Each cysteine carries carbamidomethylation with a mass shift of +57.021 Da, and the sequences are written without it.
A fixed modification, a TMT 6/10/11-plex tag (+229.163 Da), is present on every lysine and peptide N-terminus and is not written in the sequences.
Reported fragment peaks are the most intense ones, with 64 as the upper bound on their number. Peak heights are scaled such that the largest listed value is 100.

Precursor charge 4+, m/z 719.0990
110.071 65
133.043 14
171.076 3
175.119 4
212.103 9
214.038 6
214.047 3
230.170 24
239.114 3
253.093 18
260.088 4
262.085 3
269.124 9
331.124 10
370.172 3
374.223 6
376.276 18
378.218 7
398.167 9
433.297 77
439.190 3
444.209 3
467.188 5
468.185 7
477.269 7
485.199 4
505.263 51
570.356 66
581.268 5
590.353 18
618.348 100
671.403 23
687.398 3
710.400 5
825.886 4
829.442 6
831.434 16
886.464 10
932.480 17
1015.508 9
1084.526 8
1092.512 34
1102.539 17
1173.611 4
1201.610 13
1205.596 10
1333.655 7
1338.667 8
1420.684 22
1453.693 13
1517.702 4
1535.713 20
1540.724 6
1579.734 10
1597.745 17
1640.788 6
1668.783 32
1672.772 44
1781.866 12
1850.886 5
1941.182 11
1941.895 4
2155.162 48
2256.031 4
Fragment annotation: 376.276 y1 | 433.297 y2 | 570.356 y3 | 671.403 y4 | 831.434 y5 | 932.480 y6 | 1092.512 y7 | 1205.596 y8 | 1333.655 y10 | 1420.684 y11 | 1535.713 y12 | 1672.772 y13 | 2256.031 y19 | 374.223 b2 | 505.263 b3 | 618.348 b4 | 829.442 b6 | 886.464 b7 | 1015.508 b8 | 1102.539 b9 | 1201.610 b10 | 1338.667 b11 | 1453.693 b12 | 1540.724 b13 | 1597.745 b14 | 1668.783 b15 | 1781.866 b16 | 1941.895 b17 | 1517.702 y12-H2O | 1084.526 b9-H2O | 1579.734 b14-H2O | 825.886 b15-H2O^2 | 477.269 a3 | 590.353 a4 | 1173.611 a10 | 1640.788 a15 | 212.103 internal PN | 239.114 internal TH | 253.093 internal HD | 260.088 internal DSG | 262.085 internal CT | 269.124 internal PNG | 331.124 internal DSGA | 398.167 internal PNGE | 439.190 internal SVHD | 485.199 internal PNGES | 110.071 immonium H | 133.043 immonium C(cam) | 230.170 tag ion
Best candidate: GSMIPNGESVHDSGAICTCTHGK
Match probability: 99%
Monoisotopic mass: 2872.3672 Da
Share of listed intensity explained: 88%
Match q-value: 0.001
Protein: Mucin-5AC (MUC5AC, P98088)
Residues: 767-789
Protein's organism: Homo sapiens
Stretches of unproven order: G1-S2, P5-N6

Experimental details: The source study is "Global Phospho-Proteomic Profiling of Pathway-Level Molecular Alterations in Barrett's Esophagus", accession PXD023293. The specimen is from Homo sapiens. Conditions of this sample: material: esophageal biopsy; multiplexed: Barrett's esophagus, paired adjacent normal and non-Barrett's control biopsies. The digesting enzyme was trypsin. Instrument: Q Exactive HF-X. Processing: isotope clusters collapsed and converted to charge 1; other peaks left as measured.